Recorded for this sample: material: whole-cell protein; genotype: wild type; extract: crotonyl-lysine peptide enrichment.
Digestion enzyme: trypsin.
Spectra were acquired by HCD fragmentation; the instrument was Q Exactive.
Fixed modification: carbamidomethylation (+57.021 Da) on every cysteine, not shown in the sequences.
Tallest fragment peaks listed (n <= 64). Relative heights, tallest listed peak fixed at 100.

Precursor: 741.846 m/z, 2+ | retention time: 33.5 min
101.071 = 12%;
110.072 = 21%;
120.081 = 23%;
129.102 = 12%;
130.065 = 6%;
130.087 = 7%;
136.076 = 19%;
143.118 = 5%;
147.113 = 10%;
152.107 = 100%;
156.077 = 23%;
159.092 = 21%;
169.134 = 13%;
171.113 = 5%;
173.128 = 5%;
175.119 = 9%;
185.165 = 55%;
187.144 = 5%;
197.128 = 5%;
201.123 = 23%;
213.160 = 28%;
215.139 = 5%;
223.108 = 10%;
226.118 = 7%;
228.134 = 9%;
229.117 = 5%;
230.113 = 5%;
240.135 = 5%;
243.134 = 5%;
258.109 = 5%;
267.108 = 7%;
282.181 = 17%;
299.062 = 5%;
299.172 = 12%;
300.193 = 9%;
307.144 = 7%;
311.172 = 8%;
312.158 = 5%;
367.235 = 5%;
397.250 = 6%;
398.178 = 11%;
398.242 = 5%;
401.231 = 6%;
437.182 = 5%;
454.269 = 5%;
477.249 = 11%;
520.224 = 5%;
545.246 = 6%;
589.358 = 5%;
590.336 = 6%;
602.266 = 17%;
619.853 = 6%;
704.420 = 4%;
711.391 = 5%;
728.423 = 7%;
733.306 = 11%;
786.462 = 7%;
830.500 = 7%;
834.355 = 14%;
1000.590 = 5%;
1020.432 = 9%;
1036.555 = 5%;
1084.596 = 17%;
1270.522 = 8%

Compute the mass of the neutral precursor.
Using (m/z − 1.00728) × 2, the mass is 1481.677 Da.

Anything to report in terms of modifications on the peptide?
No.

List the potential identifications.
VISYWTMGFNQH [high, 99%]

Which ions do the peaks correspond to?
101.071 [imm(Q)], 110.072 [imm(H)], 120.081 [imm(F)], 136.076 [imm(Y)], 156.077 [y1], 159.092 [imm(W)], 173.128 [int(IS-CO)], 185.165 [a2], 201.123 [int(IS)], 213.160 [b2], 267.108 [y2-NH3], 282.181 [b3-H2O], 300.193 [b3], 398.178 [y3], 437.182 [int(SYW)], 545.246 [y4], 602.266 [y5], 733.306 [y6], 834.355 [y7], 1020.432 [y8], 1270.522 [y10]

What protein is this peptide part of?
Periplasmic nitrate reductase (napA, Q8XE47), residues 366 to 377.